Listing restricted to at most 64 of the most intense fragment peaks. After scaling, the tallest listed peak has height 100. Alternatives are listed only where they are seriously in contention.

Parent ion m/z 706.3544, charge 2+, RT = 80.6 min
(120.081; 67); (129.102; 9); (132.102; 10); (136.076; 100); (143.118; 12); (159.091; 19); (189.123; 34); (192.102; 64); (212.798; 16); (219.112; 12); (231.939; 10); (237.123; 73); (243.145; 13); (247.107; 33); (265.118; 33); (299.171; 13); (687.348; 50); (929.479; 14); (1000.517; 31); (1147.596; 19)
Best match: YTFANKPSWQGI (99%)
Mods: none
Formula: C67H94N16O18
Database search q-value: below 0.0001
Precursor neutral mass: 1410.694 Da
Fragment matches: 120.081 F immonium, 132.102 y_1, 136.076 Y immonium, 159.091 W immonium, 189.123 y_2, 219.112 int. FA, 237.123 a_2, 243.145 int. NK, 247.107 b_2-H2O, 265.118 b_2, 299.171 y_3-H2O, 687.348 y_6, 929.479 y_8, 1000.517 y_9, 1147.596 y_10

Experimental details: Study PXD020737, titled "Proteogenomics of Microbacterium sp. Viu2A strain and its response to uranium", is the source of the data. The origin of the sample is Microbacterium sp. Recorded for this sample: strain: Viu2A. Enzyme: trypsin. Spectra from Q Exactive HF.